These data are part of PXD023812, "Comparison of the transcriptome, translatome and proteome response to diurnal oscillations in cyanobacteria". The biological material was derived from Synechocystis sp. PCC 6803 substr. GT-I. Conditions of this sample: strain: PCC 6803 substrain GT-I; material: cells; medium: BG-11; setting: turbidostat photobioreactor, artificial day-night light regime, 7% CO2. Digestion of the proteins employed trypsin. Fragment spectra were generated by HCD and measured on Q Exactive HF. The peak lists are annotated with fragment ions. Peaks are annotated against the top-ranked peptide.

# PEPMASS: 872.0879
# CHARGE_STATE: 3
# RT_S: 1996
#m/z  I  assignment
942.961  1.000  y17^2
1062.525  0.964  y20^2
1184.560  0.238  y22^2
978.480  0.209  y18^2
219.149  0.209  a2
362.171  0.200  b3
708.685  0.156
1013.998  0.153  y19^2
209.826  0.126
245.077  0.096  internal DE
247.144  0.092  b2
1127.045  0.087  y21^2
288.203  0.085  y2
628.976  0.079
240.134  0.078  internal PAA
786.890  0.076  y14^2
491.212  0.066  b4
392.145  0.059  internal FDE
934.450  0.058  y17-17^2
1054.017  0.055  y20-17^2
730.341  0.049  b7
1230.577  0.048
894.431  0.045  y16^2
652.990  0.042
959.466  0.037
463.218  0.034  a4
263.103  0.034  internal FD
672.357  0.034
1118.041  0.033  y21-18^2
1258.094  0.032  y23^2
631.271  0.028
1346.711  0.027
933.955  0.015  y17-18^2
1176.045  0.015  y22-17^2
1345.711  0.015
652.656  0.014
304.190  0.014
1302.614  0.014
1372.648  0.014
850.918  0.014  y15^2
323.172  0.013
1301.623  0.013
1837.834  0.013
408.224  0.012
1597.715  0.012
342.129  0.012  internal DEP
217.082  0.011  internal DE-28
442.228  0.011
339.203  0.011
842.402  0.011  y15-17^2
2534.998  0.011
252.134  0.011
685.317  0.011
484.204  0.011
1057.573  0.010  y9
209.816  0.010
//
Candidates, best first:
* VFDEPAAPSQGSQNEEGGRQIELR, 99%
Modifications: none
Calculated mass: 2613.2419 Da
Matched intensity: 84%
Organism: Synechocystis sp.
Neutral mass: 2613.242 Da
Order not shown by the fragments: G11-E15, E16-E22, L23-R24